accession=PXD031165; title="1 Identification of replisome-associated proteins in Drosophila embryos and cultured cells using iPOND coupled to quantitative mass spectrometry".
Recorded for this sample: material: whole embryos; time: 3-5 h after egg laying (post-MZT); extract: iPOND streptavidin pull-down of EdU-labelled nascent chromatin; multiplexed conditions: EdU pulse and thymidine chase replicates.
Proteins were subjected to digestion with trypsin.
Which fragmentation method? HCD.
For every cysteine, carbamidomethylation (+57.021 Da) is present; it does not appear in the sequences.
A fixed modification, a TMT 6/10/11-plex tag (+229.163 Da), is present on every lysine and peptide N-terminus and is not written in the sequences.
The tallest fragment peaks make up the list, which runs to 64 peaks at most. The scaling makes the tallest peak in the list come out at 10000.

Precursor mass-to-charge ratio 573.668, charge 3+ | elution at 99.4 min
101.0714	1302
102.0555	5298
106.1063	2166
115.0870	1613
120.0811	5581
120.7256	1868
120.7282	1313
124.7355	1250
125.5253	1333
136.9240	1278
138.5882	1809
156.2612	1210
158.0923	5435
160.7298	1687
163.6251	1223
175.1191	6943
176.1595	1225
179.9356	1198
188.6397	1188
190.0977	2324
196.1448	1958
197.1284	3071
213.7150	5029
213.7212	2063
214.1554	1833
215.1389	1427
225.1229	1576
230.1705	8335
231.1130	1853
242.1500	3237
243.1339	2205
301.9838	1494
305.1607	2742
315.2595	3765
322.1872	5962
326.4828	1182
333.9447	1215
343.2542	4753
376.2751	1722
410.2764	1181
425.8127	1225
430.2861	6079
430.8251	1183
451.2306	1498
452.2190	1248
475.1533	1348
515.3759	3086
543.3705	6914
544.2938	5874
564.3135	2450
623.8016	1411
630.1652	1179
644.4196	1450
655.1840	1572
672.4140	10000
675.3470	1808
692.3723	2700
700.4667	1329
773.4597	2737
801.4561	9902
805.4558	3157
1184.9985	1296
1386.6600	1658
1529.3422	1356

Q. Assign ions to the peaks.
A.
175.1191,y1 +R
322.1872,y2 +F
451.2306,y3 +E
564.3135,y4 +L
692.3723,y5 +Q
805.4558,y6 +L
343.2542,b1 +I
430.2861,b2 +S
543.3705,b3 +L
672.4140,b4 +E
801.4561,b5 +E
158.0923,y1-NH3
305.1607,y2-NH3
675.3470,y5-NH3
315.2595,a1
515.3759,a3
644.4196,a4
773.4597,a5
214.1554,int. LQ-CO
215.1389,int. LE-CO
225.1229,int. LE-H2O
242.1500,int. LQ
243.1339,int. LE
101.0714,immonium Q
102.0555,immonium E
120.0811,immonium F
230.1705,cleaved tag

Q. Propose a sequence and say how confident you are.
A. ISLEEILQLEFR - confident, 99%

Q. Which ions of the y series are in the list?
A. y1, y2, y3, y4, y5 and y6.